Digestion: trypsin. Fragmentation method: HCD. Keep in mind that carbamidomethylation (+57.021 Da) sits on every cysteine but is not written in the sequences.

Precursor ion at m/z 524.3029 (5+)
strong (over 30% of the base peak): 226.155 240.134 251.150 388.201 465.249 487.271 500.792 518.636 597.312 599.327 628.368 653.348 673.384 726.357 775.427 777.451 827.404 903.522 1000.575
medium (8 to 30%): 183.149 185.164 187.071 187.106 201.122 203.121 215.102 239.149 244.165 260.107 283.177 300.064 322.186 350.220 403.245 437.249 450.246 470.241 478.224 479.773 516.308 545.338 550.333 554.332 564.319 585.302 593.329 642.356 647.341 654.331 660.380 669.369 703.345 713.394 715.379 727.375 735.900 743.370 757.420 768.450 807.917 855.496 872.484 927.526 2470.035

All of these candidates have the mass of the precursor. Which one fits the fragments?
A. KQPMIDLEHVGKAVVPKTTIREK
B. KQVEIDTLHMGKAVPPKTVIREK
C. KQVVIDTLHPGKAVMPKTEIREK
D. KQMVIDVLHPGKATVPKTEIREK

It's D: KQMVIDVLHPGKATVPKTEIREK. Per candidate, the matched b and y ions number 1 for A, 5 for B, 5 for C and 14 for D.

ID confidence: 0.99
Marked peaks: y4 (545.34) | y6 (775.43) | y7 (903.52) | y8 (1000.58) | y8^2 (500.79) | y9^2 (550.33) | y14^2 (777.45) | y14^3 (518.64) | y15^3 (564.32) | y18^3 (673.38) | b3 (388.20) | b4 (487.27) | b6 (715.38) | b8 (927.53) | y6-18 (757.42) | y14-18^2 (768.45) | b2-18 (239.15) | b2-17 (240.13) | b4-17 (470.24) | int(DV-28) (187.11) | int(TV) (201.12) | int(DV) (215.10) | int(PK) (226.16) | int(LH) (251.15) | int(QM) (260.11) | int(PGK) (283.18) | int(VLH) (350.22)